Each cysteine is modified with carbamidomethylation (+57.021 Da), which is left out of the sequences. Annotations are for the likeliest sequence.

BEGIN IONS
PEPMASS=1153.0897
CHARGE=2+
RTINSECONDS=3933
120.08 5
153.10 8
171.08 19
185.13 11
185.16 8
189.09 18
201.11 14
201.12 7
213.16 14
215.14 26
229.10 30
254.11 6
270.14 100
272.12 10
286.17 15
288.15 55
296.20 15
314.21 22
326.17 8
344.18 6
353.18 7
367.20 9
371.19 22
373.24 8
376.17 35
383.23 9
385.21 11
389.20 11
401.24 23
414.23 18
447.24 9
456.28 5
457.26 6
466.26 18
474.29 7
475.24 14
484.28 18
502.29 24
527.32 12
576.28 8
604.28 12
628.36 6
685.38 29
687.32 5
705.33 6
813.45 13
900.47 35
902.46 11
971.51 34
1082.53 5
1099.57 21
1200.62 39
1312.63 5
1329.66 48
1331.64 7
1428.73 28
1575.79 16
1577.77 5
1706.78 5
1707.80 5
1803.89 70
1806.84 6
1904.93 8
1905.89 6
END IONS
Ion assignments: immonium F = 120.08; b2-H2O = 171.08; y1 = 185.13; int(VL-CO) = 185.16; b2 = 189.09; int(PM-CO) = 201.11; int(TV) = 201.12; int(VL) = 213.16; int(LT) = 215.14; int(PM) = 229.10; b3-H2O = 270.14; y2 = 286.17; b3 = 288.15; int(TVL-H2O) = 296.20; int(TVL) = 314.21; a4 = 373.24; int(PMF) = 376.17; b4-H2O = 383.23; b4 = 401.24; y3 = 414.23; a5 = 474.29; int(PMFV) = 475.24; b5-H2O = 484.28; b5 = 502.29; y4 = 527.32; int(PMFVE) = 604.28; y5 = 628.36; y6 = 685.38; int(PMFVET) = 705.33; y7 = 813.45; y8 = 900.47; y16²⁺ = 902.46; y9 = 971.51; y10-NH3 = 1082.53; y10 = 1099.57; y11 = 1200.62; y12-NH3 = 1312.63; y12 = 1329.66; y13 = 1428.73; y14 = 1575.79; y16 = 1803.89; y17 = 1904.93
First choice: STVLTPMFVETQASQGTLQTR[Label:13C(6)15N(4)] (confidence 0.99)
Modifications: a heavy SILAC label on R21
Elemental formula: C92[13C]6H163N23[15N]4O34S
Calculated monoisotopic mass: 2304.1659 Da
Precursor error: -0.5 ppm
Explained intensity: 83%
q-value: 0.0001
Measured neutral mass: 2304.165 Da

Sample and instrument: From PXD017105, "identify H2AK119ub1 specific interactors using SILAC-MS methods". The specimen is from Homo sapiens. Conditions of this sample: strain: HEK293T; material: nuclear extract pull-down; extract: mononucleosome pull-down, in-gel digest; bait: H2AK119ub1 mononucleosome and unmodified H2A mononucleosome mixed. The sample was digested using trypsin. Fragmentation: HCD; instrument: Q Exactive.